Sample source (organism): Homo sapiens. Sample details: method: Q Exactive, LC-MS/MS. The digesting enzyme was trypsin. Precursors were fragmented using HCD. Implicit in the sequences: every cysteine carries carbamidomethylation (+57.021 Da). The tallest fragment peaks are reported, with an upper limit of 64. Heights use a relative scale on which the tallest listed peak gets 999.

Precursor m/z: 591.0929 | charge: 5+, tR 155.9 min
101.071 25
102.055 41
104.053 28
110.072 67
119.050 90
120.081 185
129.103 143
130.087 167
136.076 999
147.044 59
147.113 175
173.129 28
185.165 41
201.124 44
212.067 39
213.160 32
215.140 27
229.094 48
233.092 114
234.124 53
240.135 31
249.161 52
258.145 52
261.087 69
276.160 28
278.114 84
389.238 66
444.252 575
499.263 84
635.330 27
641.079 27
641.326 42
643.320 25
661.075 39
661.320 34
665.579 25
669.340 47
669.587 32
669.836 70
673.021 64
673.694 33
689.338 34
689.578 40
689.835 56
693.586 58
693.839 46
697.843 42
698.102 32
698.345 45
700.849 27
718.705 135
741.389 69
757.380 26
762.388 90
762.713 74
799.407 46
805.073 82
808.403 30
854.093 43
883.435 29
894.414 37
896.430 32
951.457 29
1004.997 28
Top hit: YNNFQMHLDRQQFLNDLRNDIEK (high, 99%)
Modified residues: none | Share of listed intensity explained: 66% | Source protein: Protein transport protein Sec24D (SEC24D, O94855) | Taxon: Homo sapiens | Residues whose order the peaks leave open: Y1-N2, D9-D16, L17-D20, I21-E22
Fragment matches:
101.071 25 imm. Q
102.055 41 imm. E
104.053 28 imm. M
110.072 67 imm. H
119.050 90 unassigned
120.081 185 imm. F
129.103 143 y1-H2O+
130.087 167 y1-NH3+
136.076 999 imm. Y
147.044 59 unassigned
147.113 175 y1+
173.129 28 unassigned
185.165 41 unassigned
201.124 44 unassigned
212.067 39 unassigned
213.160 32 unassigned
215.140 27 unassigned
229.094 48 int. NN
233.092 114 unassigned
234.124 53 unassigned
240.135 31 unassigned
249.161 52 unassigned
258.145 52 y2-H2O+
261.087 69 b2-NH3+
276.160 28 unassigned
278.114 84 b2+
389.238 66 y3+
444.252 575 y7++
499.263 84 int. NDLR
635.330 27 y15+++
641.079 27 unassigned
641.326 42 unassigned
643.320 25 unassigned
661.075 39 unassigned
661.320 34 unassigned
665.579 25 unassigned
669.340 47 unassigned
669.587 32 unassigned
669.836 70 unassigned
673.021 64 y16+++
673.694 33 unassigned
689.338 34 unassigned
689.578 40 unassigned
689.835 56 unassigned
693.586 58 unassigned
693.839 46 unassigned
697.843 42 unassigned
698.102 32 unassigned
698.345 45 unassigned
700.849 27 unassigned
718.705 135 y17+++
741.389 69 unassigned
757.380 26 y6-NH3+
762.388 90 y18+++
762.713 74 unassigned
799.407 46 unassigned
805.073 82 y19+++
808.403 30 y13-NH3++
854.093 43 y20+++
883.435 29 unassigned
894.414 37 unassigned
896.430 32 unassigned
951.457 29 unassigned
1004.997 28 unassigned